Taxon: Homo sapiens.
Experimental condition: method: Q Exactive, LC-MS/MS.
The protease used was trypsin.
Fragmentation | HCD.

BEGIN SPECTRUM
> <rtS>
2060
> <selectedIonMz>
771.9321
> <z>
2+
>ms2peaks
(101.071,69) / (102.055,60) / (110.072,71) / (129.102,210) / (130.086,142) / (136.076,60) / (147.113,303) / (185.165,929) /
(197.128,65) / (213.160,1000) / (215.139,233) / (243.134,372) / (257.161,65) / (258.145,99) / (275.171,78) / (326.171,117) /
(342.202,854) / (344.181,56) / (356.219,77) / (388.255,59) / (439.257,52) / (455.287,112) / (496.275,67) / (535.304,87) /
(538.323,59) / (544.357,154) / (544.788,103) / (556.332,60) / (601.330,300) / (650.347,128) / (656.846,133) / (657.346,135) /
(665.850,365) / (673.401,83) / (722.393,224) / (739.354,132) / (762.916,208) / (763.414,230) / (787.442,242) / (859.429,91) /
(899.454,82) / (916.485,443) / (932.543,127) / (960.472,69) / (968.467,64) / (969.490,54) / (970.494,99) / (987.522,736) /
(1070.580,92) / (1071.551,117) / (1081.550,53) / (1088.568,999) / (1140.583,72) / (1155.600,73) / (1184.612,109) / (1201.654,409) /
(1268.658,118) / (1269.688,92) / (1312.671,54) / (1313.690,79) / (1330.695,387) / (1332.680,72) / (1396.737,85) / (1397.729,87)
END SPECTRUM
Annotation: 147.11 = y1 +K, 275.17 = y2 +Q, 388.26 = y3 +L, 544.36 = y4 +R, 673.40 = y5 +E, 787.44 = y6 +N, 916.49 = y7 +E, 987.52 = y8 +A, 1088.57 = y9 +T, 544.79 = y9(2+), 1201.65 = y10 +L, 601.33 = y10(2+), 1330.70 = y11 +E, 665.85 = y11(2+), 722.39 = y12(2+) +L, 213.16 = b2 +VL, 342.20 = b3 +E, 455.29 = b4 +L, 556.33 = b5 +T, 1155.60 = b10, 1396.74 = b12 +LQ, 129.10 = y1-H2O, 130.09 = y1-NH3, 257.16 = y2-H2O, 258.15 = y2-NH3, 899.45 = y7-NH3, 970.49 = y8-NH3, 1071.55 = y9-NH3, 656.85 = y11-H2O(2+), 538.32 = b5-H2O, 185.17 = a2, 762.92 = p-H2O(2+), 763.41 = p-NH3(2+), 197.13 = int(LT-H2O), 215.14 = int(LT), 243.13 = int(LE), 326.17 = int(ELT-H2O), 344.18 = int(ELT), 356.22 = int(LEL), 101.07 = imm. Q, 102.06 = imm. E, 657.35 = y11-H2O(2+) M+1, 1397.73 = b12 M+1
Putative peptide: VLELTAENERLQK, fairly confident
Modified residues: none
Formula: C66H115N19O23
Calculated mass: 1541.8413 Da
Mass error: +5.4 ppm
Share of listed intensity explained: 86%
Source protein: CCAAT/enhancer-binding protein beta (CEBPB, P17676)
Organism: Homo sapiens
Observed mass: 1541.850 Da
Order not fixed by the main ion series: none